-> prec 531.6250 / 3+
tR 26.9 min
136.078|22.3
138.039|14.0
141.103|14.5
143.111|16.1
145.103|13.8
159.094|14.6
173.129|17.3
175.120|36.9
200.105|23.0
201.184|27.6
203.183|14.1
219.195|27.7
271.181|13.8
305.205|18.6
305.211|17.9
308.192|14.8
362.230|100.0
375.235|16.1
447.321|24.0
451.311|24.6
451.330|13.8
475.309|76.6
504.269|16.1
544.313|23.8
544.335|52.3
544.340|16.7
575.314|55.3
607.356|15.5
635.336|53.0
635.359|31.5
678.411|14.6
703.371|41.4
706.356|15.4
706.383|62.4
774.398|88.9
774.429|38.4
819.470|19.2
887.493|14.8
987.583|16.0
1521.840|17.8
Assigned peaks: 175.120 y1 +R; 375.235 y3 +SL; 504.269 y4 +E; 575.314 y5 +A; 703.371 y6 +Q; 774.398 y7 +A; 887.493 y8 +I; 362.230 b1 +[iTRAQ8plex]-G; 475.309 b2 +L; 635.359 b3 +C[Carbamidomethyl]; 706.383 b4 +A; 819.470 b5 +I; 271.181 y2-NH3; 447.321 a2; 607.356 a3; 305.211 whole tag
Ranked matches: {"[iTRAQ8plex]-GLC[Carbamidomethyl]AIAQAESLR": "99%"}
Theoretical neutral mass: 1591.8659 Da | Matched intensity: 55% | Neutral mass: 1591.853 Da

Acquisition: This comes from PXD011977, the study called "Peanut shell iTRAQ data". In terms of species, the sample is from Arachis hypogaea. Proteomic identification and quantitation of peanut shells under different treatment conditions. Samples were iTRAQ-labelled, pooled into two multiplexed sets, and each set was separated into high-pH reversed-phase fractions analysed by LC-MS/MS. Conditions of this sample: run type: fraction series; material: shell; extract: high-pH reversed-phase peptide fraction; itraq channels: mixed treatment conditions. The protease here was trypsin. Spectrometer: TripleTOF 5600.